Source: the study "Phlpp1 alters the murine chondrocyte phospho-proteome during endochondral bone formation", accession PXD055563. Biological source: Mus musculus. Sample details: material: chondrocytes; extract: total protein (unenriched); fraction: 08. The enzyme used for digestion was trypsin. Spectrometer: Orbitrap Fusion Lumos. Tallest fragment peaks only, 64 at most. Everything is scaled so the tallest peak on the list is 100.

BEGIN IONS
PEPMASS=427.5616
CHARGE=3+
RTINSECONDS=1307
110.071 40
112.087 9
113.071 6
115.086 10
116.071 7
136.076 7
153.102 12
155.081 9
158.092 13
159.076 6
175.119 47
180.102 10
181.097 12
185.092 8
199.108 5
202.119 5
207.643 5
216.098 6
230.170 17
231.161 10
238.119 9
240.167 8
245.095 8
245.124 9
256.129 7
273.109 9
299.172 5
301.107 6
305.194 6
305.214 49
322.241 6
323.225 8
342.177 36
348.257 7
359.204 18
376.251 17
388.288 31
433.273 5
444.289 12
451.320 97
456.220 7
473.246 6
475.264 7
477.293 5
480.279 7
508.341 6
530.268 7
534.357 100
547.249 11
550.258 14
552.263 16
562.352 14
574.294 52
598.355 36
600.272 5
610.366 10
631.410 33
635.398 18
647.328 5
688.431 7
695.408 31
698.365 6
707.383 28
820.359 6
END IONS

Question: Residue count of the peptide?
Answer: Residue count: 8.

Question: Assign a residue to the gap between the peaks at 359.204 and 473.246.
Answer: A gap of 114.042 fits asparagine (N), residue mass 114.043.

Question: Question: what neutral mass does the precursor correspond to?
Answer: 1279.663 Da, i.e. (m/z − 1.00728) × 3.

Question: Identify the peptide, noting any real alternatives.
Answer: [TMTpro]-RMN[Deamidated]TNPSR 0.99

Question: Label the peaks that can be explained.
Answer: 175.119 -> y1 | 359.204 -> y3 | 473.246 -> y4 | 574.294 -> y5 | 820.359 -> y7 | 231.161 -> b1^2+ | 707.383 -> b3 | 158.092 -> y1-NH3 | 245.124 -> y2-NH3 | 342.177 -> y3-NH3 | 456.220 -> y4-NH3 | 112.087 -> immonium R-NH3 | 305.214 -> whole tag

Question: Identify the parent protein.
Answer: Large ribosomal subunit protein uL13 (Rpl13a, P19253), residues 61 to 68; it is shared, with other genes numbering 1.

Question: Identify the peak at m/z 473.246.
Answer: For m/z 473.246, the assignment is y4: the last 4 residues (NPSR), charge 1+.

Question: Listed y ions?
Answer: y1, y3, y4, y5 and y7.

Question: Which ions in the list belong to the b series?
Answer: b1 and b3.